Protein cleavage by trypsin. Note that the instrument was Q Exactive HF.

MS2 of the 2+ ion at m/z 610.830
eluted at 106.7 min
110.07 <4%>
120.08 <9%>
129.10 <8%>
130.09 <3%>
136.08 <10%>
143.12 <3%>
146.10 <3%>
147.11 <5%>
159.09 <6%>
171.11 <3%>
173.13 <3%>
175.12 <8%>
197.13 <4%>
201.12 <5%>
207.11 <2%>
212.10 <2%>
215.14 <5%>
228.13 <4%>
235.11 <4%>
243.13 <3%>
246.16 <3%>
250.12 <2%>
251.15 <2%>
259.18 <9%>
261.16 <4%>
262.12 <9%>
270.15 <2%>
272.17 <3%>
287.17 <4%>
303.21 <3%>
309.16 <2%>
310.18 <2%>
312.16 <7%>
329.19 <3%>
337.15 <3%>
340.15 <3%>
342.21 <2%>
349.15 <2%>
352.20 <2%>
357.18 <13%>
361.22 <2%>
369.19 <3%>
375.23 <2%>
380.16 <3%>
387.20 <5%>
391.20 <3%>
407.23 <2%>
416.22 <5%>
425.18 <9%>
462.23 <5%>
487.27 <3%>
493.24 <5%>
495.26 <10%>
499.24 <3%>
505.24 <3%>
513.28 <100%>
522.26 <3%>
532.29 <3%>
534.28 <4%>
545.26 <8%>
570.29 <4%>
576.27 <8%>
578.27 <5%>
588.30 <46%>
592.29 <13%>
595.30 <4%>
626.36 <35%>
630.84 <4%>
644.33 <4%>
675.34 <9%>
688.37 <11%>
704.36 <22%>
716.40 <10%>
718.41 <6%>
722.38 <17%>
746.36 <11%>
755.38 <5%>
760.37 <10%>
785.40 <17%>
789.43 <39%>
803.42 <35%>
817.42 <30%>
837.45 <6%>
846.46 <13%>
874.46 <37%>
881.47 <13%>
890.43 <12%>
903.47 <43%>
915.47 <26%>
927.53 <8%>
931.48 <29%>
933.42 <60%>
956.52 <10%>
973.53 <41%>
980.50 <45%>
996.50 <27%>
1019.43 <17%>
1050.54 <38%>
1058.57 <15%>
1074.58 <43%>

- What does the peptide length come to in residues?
  11 residues.

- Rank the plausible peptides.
  1. AVFNYIPSPGR - 90%

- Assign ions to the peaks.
  - immonium F, 120.08
- immonium Y, 136.08
- a2, 143.12
- b2, 171.11
- y1, 175.12
- y3-NH3, 312.16
- y3, 329.19
- int NYI, 391.20
- y4, 416.22
- int FNY, 425.18
- y5-H2O, 495.26
- y5, 513.28
- b5-NH3, 578.27
- b5, 595.30
- y6, 626.36
- y7, 789.43
- y8, 903.47
- y9, 1050.54
Apparently also in the isolation window: SKVNQYPSC(cam)SLLQLEGVNDRK (4+), giving y1 147.11, y2 303.21, y4 532.29, y6 688.37, b7 817.42, y9 1058.57